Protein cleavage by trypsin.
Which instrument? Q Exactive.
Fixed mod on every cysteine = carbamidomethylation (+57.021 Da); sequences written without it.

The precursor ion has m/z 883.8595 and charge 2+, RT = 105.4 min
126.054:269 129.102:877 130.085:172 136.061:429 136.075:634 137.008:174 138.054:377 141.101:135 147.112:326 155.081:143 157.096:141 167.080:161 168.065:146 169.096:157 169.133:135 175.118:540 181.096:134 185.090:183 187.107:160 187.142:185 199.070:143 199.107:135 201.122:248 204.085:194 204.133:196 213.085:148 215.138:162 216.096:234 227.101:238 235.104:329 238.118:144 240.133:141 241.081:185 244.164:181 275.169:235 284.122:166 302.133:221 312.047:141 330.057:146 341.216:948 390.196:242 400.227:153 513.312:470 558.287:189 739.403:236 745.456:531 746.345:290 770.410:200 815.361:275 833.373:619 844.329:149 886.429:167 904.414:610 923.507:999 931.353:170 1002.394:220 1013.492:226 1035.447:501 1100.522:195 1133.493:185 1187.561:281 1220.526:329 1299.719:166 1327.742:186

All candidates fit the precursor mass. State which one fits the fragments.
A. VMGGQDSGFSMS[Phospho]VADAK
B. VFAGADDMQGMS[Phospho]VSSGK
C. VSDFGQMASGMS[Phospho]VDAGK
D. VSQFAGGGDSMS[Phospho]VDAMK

The peptide is VSDFGQMASGMS[Phospho]VDAGK (C). The counts of b and y ions that match are 1 for A, 2 for B, 9 for C and 2 for D.

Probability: 99%
Annotation: {"147.112": "y1", "204.133": "y2", "275.169": "y3", "390.196": "y4", "844.329": "y8", "931.353": "y9", "1002.394": "y10", "187.107": "b2", "302.133": "b3", "129.102": "y1-H2O", "130.085": "y1-NH3", "558.287": "y6-H3PO4", "746.345": "y8-H3PO4", "833.373": "y9-H3PO4", "904.414": "y10-H3PO4", "1035.447": "y11-H3PO4", "1220.526": "y13-H3PO4", "169.096": "b2-H2O", "284.122": "b3-H2O", "216.096": "int ASG"}